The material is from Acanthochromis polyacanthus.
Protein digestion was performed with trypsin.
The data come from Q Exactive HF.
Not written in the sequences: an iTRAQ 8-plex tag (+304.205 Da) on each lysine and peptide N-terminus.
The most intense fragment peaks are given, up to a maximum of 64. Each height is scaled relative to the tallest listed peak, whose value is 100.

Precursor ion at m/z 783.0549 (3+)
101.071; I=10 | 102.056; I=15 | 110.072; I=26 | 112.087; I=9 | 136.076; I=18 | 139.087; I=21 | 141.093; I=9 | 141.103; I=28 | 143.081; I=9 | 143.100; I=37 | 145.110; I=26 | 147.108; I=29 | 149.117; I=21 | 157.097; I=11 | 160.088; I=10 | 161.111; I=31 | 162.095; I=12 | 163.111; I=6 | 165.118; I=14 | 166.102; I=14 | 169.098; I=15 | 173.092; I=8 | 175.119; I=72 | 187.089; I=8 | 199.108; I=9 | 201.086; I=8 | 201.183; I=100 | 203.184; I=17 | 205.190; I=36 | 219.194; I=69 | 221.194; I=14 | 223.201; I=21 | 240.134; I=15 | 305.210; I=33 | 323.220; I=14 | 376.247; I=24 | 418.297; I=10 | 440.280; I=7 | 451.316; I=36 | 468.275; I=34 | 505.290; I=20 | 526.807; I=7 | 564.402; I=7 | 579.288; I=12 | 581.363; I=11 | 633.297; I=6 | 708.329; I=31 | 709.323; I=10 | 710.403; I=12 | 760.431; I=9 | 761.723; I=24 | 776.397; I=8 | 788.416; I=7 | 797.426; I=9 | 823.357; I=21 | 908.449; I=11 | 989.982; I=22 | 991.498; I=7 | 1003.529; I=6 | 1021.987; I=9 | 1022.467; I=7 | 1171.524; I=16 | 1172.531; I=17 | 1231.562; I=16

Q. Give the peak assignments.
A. 175.119 is y1 | 579.288 is y4 | 708.329 is y5 | 823.357 is y6 | 468.275 is b1 | 581.363 is b2 | 710.403 is b3 | 797.426 is b4 | 526.807 is b6++ | 1231.562 is y10-CH4SO | 440.280 is a1 | 761.723 is precursor-CH4SO+++ | 101.071 is immonium Q | 102.056 is immonium E | 112.087 is immonium R-NH3 | 136.076 is immonium Y | 305.210 is intact tag

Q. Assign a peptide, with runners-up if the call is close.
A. YLESVRPLM(ox)DDEQFER
Confidence: 99%
Also possible: none

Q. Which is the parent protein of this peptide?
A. carnitine O-palmitoyltransferase (A0A3Q1GC83), residues 187 to 202; it is shared, with other genes numbering 1.

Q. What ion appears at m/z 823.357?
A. The peak at m/z 823.357 is y6: the last 6 residues (DEQFER), charge 1+.

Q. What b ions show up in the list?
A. b1, b2, b3, b4 and b6.

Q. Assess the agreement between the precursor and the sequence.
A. With a calculated m/z of 783.0562, the error comes to -1.7 ppm.